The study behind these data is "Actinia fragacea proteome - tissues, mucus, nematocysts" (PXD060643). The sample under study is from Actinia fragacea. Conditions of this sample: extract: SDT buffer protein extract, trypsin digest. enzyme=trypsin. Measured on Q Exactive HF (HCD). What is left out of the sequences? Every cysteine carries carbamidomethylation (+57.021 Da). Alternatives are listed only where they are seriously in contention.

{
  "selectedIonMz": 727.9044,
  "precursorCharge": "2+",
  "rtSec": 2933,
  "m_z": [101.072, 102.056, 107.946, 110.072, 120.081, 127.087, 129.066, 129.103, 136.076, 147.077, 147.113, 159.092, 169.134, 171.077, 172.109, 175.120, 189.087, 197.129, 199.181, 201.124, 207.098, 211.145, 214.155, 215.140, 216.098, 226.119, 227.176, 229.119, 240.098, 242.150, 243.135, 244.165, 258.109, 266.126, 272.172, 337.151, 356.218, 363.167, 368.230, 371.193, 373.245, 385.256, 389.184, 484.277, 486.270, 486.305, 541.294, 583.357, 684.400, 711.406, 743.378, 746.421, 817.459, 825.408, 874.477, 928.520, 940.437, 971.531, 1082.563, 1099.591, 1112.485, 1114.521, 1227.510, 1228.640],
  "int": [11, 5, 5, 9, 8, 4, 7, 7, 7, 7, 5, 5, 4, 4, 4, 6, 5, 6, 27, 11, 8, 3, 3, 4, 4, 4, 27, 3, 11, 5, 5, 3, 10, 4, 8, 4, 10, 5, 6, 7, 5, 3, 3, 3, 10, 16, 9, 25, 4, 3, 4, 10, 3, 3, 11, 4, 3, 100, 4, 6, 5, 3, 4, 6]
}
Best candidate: LLEQPGAYPTLPR
Est. probability: 99%
Intensity explained: 71% | Backbone bonds with an ion: 11 of 12 | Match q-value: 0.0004 | Source protein: Coiled-coil domain-containing protein CG32809-like isoform X1 (LOC116302944, A0A6P8IPC6) | Neutral mass: 1453.794 Da | Residues the ladder does not order: none
Fragment assignments: [(175.120, "y1"), (272.172, "y2"), (385.256, "y3"), (486.305, "y4"), (583.357, "y5"), (746.421, "y6"), (817.459, "y7"), (874.477, "y8"), (971.531, "y9"), (486.270, "y9++"), (1099.591, "y10"), (1228.640, "y11"), (227.176, "b2"), (356.218, "b3"), (484.277, "b4"), (368.230, "y3-NH3"), (1082.563, "y10-NH3"), (541.294, "y10-H2O++"), (199.181, "a2"), (129.066, "internal GA"), (197.129, "internal TL-H2O"), (211.145, "internal LP"), (215.140, "internal TL"), (226.119, "internal QP"), (240.098, "internal EQ-H2O"), (243.135, "internal LE"), (258.109, "internal EQ"), (371.193, "internal LEQ"), (389.184, "internal PGAY"), (101.072, "immonium Q"), (102.056, "immonium E"), (136.076, "immonium Y")]